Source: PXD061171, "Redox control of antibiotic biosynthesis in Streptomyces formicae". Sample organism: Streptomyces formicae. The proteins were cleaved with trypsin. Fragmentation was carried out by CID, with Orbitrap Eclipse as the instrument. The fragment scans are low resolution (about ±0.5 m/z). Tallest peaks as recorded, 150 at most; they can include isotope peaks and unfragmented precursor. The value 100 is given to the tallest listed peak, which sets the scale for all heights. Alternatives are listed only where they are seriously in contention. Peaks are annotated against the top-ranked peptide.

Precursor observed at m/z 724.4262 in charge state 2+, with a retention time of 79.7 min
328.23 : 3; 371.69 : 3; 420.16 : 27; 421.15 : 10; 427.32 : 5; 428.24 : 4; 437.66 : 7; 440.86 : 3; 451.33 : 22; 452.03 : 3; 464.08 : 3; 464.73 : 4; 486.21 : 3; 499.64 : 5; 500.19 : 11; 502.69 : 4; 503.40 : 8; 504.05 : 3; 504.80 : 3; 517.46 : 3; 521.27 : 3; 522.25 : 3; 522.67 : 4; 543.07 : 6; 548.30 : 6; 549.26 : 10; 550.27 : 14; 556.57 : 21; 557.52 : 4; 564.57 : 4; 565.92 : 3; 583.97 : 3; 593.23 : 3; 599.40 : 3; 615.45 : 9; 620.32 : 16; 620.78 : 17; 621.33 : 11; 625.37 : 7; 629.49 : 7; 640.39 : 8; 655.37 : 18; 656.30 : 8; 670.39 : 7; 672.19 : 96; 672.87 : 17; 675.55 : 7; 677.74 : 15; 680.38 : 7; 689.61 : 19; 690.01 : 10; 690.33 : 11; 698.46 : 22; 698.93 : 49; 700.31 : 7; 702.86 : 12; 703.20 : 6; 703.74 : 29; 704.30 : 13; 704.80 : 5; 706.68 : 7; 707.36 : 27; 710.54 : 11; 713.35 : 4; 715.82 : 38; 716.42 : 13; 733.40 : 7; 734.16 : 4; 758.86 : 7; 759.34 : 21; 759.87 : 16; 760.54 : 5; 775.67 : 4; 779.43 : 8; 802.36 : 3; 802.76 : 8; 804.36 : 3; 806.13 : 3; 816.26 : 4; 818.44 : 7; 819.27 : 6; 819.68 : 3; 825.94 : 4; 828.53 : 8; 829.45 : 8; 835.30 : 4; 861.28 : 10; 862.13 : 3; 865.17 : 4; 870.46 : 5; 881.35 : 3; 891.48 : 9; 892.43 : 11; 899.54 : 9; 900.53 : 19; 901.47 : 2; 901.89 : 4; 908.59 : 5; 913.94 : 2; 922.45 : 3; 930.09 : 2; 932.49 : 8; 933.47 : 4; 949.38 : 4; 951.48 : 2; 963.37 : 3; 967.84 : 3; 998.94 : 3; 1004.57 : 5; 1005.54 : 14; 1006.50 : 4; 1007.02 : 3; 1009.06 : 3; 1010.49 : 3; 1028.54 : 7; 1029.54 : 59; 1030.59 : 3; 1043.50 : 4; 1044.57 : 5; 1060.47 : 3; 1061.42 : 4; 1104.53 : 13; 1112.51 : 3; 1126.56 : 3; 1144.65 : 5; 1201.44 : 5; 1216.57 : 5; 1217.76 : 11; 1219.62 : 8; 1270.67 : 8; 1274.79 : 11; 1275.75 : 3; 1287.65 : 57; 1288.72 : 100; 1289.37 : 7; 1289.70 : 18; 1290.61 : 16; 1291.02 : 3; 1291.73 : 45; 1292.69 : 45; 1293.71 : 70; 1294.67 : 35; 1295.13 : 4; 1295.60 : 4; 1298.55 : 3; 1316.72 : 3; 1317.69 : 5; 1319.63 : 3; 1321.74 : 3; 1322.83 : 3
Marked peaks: b3 620.78
Match: [TMTpro]-DEALTGLVLGR
Estimated probability: 0.90
Cleavages seen: 1 of 10
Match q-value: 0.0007
Protein match: Acetylornithine aminotransferase (KY5_0298c, A0A291Q1E7)
Residues: 353-363
Organism: Streptomyces formicae
Residues whose order the peaks leave open: D1-A3, L4-R11